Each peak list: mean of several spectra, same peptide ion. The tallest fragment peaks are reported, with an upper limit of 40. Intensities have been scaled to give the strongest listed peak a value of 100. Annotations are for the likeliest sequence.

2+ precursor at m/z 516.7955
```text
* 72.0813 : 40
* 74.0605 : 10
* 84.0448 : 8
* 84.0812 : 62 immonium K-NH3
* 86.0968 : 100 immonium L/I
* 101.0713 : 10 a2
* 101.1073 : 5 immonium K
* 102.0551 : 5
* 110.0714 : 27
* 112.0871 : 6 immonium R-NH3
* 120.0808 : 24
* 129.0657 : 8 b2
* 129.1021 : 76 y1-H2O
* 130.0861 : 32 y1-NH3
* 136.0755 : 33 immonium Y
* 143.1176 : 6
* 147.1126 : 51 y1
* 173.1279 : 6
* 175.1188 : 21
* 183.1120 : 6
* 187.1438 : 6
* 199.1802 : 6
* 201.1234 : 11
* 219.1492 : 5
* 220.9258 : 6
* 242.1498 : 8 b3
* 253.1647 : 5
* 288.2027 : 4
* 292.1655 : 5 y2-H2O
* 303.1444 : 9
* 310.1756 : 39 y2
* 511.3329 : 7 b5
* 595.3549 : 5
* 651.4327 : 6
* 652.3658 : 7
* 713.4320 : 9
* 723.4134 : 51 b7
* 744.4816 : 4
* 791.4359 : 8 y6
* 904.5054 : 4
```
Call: AGLLRPDYK (99%)
Modifications: none
Elemental formula: C47H77N13O13
Explained intensity: 68%
Bond coverage: 5 of 8
From protein: N-acetylmuramoyl-L-alanine amidase (Pglyrp2, Q8VCS0)
Location: 490-498
Residues the ladder does not order: A1-G2, L4-R5, P6-D7

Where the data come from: Sample source (organism): Mus musculus. The fragmentation method was HCD.